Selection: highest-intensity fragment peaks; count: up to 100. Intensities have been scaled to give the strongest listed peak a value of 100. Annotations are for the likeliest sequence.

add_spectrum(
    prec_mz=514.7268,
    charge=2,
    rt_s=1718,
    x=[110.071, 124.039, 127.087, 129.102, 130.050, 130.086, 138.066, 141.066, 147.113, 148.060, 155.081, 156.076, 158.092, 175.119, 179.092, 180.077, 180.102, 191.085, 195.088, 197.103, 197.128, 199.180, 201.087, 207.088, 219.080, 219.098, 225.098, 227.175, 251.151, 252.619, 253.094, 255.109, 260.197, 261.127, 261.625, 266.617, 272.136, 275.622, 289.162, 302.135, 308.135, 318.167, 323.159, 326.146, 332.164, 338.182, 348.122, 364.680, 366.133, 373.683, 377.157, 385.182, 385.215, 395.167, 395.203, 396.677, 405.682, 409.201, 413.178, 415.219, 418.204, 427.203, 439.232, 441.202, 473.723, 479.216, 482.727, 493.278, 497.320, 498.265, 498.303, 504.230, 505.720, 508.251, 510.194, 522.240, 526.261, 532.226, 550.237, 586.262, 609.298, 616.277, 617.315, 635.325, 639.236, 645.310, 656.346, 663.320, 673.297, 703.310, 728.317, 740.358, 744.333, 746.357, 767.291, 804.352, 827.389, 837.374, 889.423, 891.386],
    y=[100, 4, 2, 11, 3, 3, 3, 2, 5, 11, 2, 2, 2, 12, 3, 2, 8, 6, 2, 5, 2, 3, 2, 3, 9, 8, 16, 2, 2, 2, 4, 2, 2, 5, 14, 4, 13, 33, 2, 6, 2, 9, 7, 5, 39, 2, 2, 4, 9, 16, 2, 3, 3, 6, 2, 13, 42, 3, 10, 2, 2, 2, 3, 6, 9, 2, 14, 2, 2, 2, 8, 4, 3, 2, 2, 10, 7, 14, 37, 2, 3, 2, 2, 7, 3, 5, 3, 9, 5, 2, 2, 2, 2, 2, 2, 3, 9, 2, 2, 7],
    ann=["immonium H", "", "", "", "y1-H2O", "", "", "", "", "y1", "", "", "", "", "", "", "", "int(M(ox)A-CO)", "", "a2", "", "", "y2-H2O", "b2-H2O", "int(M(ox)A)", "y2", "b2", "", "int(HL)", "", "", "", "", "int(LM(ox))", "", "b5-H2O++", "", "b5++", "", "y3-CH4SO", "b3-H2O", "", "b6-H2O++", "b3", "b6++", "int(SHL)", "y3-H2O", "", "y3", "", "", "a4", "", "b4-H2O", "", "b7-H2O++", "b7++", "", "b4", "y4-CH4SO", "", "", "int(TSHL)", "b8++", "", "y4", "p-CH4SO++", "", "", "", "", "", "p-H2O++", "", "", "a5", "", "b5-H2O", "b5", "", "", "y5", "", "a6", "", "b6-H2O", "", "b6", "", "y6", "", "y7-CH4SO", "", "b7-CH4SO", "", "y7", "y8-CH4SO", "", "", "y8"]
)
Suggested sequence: HSTSHLM(ox)AE
Confidence: secure
Formula: C41H65N13O16S; Calculated monoisotopic mass: 1027.4393 Da; Mass error: -0.2 ppm; Order taken from the database: none

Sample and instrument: Cleaved with trypsin. The peptide ions were fragmented by HCD; the mass spectrometer was Orbitrap Exploris 480.